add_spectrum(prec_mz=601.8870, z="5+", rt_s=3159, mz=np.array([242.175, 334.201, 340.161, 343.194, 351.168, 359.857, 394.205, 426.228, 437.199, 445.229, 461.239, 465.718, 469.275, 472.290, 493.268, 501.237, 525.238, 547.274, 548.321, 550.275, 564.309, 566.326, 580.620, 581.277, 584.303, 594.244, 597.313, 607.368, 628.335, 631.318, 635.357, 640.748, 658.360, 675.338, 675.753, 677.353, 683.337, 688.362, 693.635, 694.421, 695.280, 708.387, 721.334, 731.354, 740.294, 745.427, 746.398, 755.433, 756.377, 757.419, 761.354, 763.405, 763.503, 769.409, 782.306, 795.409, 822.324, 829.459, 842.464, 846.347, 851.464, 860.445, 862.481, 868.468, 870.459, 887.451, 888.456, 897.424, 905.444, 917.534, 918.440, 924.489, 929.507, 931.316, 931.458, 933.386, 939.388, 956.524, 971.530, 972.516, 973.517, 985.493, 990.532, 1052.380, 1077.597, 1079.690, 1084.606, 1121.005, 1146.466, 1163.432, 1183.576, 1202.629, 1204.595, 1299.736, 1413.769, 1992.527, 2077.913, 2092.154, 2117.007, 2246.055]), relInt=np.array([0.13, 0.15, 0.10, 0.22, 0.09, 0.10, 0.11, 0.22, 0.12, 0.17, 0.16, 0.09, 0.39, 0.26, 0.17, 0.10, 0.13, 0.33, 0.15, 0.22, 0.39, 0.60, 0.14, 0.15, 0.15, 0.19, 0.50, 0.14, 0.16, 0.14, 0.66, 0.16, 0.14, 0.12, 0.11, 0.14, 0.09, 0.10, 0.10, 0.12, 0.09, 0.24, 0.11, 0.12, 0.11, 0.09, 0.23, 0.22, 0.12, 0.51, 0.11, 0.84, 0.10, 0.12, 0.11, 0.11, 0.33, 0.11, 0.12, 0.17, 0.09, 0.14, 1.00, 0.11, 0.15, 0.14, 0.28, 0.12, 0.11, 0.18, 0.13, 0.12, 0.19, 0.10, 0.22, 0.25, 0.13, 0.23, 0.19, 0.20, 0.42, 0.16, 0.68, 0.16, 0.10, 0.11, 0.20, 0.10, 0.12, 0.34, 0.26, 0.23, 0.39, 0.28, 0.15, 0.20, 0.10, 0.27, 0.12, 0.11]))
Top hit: APEPHVEEDDDDELDSKLNYKPPPQK
Est. probability: 0.90
Molecular formula: C130H197N33O49; Calculated mass: 3004.3938 Da; Error: +1.6 ppm; Share of listed intensity explained: 12%; Bonds covered: 9 of 25; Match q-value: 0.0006; Protein match: Rho GDP-dissociation inhibitor 2 (ARHGDIB, P52566); Position in protein: 5-30; Taxon: Homo sapiens; Order not shown by the fragments: A1-V6, D9-D15, S16-K17, N19-Y20, P23-K26
Peak labels: 469.275 (y4), 566.326 (y5), 694.421 (y6), 971.530 (y8), 1084.606 (y9), 1299.736 (y11), 2117.007 (y18), 2246.055 (y19), 631.318 (b6), 755.433 (y13-18^2+)
Likely co-fragmented peptide: TLQVQAAQFAK, 2+, precursor 602.84. Ions: 343.194 (b3), 564.309 (y5), 763.405 (y7), 990.532 (y9)

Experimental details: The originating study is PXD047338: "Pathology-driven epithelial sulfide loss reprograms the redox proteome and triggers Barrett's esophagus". Material from Homo sapiens was analysed. The sample: material: esophageal biopsy. Enzyme used for proteolysis: trypsin. Mass spectrometer used: timsTOF Pro 2.